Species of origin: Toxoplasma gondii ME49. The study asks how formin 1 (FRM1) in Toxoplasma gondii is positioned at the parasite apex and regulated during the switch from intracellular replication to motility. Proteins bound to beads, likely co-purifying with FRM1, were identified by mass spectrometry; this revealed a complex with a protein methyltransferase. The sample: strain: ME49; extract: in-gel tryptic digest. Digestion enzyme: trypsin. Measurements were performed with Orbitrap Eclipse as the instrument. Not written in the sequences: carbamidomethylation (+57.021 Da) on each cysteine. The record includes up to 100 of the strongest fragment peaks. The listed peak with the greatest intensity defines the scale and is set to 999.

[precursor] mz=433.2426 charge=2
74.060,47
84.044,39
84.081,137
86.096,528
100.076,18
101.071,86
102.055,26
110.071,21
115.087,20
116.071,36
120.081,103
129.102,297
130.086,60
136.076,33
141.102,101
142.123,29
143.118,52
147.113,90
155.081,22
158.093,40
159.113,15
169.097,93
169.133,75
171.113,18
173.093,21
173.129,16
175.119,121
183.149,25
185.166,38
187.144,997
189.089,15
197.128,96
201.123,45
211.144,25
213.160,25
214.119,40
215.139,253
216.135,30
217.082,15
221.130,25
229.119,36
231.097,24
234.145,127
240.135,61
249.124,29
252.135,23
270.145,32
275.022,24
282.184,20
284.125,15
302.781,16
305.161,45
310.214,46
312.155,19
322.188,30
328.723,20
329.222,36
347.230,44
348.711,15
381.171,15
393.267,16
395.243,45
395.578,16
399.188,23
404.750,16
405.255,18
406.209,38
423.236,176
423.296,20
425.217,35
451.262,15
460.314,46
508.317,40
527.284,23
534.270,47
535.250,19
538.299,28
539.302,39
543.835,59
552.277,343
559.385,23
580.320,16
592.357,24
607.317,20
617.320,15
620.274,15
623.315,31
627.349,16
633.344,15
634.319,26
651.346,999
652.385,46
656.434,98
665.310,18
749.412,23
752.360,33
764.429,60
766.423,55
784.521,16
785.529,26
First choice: TLVETFR
Match confidence: 99%
PTMs: none; Formula: C39H64N10O12; Theoretical neutral mass: 864.4705 Da; Precursor error: +0.1 ppm; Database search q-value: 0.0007; Protein match: Uncharacterized protein (TGME49_297460, S8GJX1); Location: 190-196; Measured neutral mass: 864.471 Da; Order not fixed by the main ion series: none
What each peak is:
175.119  y1
322.188  y2
423.236  y3
552.277  y4
651.346  y5
764.429  y6
215.139  b2
158.093  y1-17
305.161  y2-17
406.209  y3-17
534.270  y4-18
535.250  y4-17
634.319  y5-17
197.128  b2-18
74.060  a1
187.144  a2
185.166  internal-LV-28
201.123  internal-VE-28
213.160  internal-LV
221.130  internal-TF-28
229.119  internal-VE
231.097  internal-ET
249.124  internal-TF
84.044  E-18 immonium
86.096  L/I immonium
102.055  E immonium
120.081  F immonium